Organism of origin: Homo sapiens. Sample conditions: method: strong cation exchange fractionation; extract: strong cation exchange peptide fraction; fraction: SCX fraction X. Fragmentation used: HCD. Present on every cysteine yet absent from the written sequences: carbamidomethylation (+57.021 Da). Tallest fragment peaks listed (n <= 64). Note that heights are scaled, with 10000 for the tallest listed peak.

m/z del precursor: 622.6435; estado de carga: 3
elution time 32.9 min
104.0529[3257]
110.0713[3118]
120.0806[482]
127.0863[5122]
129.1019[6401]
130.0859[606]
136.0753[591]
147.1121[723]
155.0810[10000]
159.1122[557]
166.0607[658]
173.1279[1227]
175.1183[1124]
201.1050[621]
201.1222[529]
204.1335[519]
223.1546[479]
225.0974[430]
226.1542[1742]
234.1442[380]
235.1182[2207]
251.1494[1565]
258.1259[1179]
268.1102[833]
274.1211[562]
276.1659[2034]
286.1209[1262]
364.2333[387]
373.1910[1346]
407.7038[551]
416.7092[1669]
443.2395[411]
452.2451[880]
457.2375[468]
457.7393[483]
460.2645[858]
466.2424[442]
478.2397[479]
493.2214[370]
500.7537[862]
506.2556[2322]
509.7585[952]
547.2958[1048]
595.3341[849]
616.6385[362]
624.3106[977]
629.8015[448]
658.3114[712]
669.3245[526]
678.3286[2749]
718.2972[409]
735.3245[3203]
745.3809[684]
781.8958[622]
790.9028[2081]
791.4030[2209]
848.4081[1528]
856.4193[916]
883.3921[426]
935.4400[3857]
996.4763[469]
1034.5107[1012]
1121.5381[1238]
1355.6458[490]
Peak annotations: 175.1183 (y1) | 276.1659 (y2) | 506.2556 (y4) | 735.3245 (y6) | 848.4081 (y7) | 935.4400 (y8) | 1034.5107 (y9) | 1121.5381 (y10) | 629.8015 (y11++) | 1355.6458 (y12) | 678.3286 (y12++) | 790.9028 (y14++) | 856.4193 (y15++) | 155.0810 (b2) | 286.1209 (b3) | 745.3809 (b7) | 373.1910 (b7++) | 416.7092 (b8++) | 466.2424 (b9++) | 509.7585 (b10++) | 718.2972 (y6-NH3) | 669.3245 (y12-H2O++) | 781.8958 (y14-H2O++) | 268.1102 (b3-H2O) | 407.7038 (b8-H2O++) | 457.2375 (b9-H2O++) | 500.7537 (b10-H2O++) | 127.0863 (a2) | 258.1259 (a3) | 616.6385 (prec-H2O+++) | 173.1279 (internal SL-CO) | 201.1222 (internal SL) | 225.0974 (internal HS) | 226.1542 (internal PK) | 235.1182 (internal PH) | 460.2645 (internal PKPH) | 547.2958 (internal PKPHS) | 104.0529 (immonium M) | 110.0713 (immonium H) | 457.7393 (b9-H2O++ iso1) | 791.4030 (y14++ iso1)
Possible peptides: {"GPMPKPHSVSLNDTETR": "99%"}
Error: -0.8 ppm | Matched intensity: 77% | Neutral mass: 1864.909 Da